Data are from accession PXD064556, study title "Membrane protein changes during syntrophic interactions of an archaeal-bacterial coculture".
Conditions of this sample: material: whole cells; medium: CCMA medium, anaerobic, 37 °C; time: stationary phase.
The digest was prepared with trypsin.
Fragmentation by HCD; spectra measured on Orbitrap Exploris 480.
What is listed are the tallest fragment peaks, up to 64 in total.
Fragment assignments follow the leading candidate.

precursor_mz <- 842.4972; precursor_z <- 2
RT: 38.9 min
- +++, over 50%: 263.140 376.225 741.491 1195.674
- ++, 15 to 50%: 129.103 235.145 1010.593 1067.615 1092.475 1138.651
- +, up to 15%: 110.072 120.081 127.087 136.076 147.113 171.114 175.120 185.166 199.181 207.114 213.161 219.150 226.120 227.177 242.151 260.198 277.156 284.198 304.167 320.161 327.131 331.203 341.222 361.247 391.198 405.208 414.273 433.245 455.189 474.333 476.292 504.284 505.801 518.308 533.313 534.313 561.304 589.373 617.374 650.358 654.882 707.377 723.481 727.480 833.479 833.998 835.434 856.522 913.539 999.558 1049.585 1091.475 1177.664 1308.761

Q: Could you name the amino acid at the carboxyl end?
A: Lysine, K.

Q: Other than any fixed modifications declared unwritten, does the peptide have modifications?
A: No reportable modification.

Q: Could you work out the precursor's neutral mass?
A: The value is 1682.980 Da, the product of (m/z − 1.00728) and 2.

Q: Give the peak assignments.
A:
* 129.103 = y1-H2O
* 136.076 = imm Y
* 147.113 = y1
* 171.114 = int IG
* 199.181 = int LI-CO
* 226.120 = int AGP
* 227.177 = int LI
* 235.145 = a2
* 242.151 = int IGA
* 260.198 = y2
* 263.140 = b2
* 277.156 = int YL
* 284.198 = int LIG
* 327.131 = int GPGD
* 361.247 = y3
* 376.225 = b3
* 474.333 = y4
* 505.801 = y10²⁺
* 534.313 = y11²⁺
* 589.373 = a6
* 617.374 = b6
* 654.882 = y14²⁺
* 723.481 = y7-H2O
* 741.491 = y7
* 833.479 = p-H2O²⁺
* 856.522 = y8
* 913.539 = y9
* 1010.593 = y10
* 1067.615 = y11
* 1138.651 = y12
* 1177.664 = y13-H2O
* 1195.674 = y13
* 1308.761 = y14

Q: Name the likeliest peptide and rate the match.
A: VYLIGAGPGDPGLLTLK - almost certain

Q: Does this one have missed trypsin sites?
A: Missed sites: 0.

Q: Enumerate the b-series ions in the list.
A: b2, b3 and b6.

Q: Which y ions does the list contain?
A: y1, y2, y3, y4, y7, y8, y9, y10, y11, y12, y13 and y14.